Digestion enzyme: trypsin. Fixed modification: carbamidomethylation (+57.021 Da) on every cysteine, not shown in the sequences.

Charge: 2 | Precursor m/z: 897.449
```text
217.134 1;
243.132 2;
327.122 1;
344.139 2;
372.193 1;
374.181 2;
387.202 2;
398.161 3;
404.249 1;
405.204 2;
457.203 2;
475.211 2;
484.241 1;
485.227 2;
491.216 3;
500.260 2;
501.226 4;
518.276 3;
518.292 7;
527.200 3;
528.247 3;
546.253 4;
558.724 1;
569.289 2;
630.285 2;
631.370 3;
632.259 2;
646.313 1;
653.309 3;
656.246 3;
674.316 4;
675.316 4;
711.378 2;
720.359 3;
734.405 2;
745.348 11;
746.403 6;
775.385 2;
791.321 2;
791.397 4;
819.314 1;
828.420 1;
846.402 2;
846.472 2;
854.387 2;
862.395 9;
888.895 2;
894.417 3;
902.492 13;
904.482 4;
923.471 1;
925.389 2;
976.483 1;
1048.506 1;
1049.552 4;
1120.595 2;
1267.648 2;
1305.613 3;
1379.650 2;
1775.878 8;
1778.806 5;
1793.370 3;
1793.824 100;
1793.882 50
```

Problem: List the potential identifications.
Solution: {"MIETAQAFGVDIGGSGIK": "99%"}

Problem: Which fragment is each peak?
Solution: y10 = 902.492; b7 = 745.348; y6 = 518.292; y8 = 746.403; b5 = 546.253; y11 = 1049.552; b6 = 674.316; y7 = 631.370; b5-H2O = 528.247; y12 = 1120.595; y16++ = 775.385; b4-H2O = 457.203; b3 = 374.181; b10 = 1048.506; y4 = 404.249; a2 = 217.134

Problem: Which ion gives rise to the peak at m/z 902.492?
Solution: m/z 902.492 is labelled y10, which refers to the last 10 residues (GVDIGGSGIK), charge 1+.

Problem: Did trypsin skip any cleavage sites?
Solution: None were missed.

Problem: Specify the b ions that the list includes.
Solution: b3, b5, b6, b7 and b10.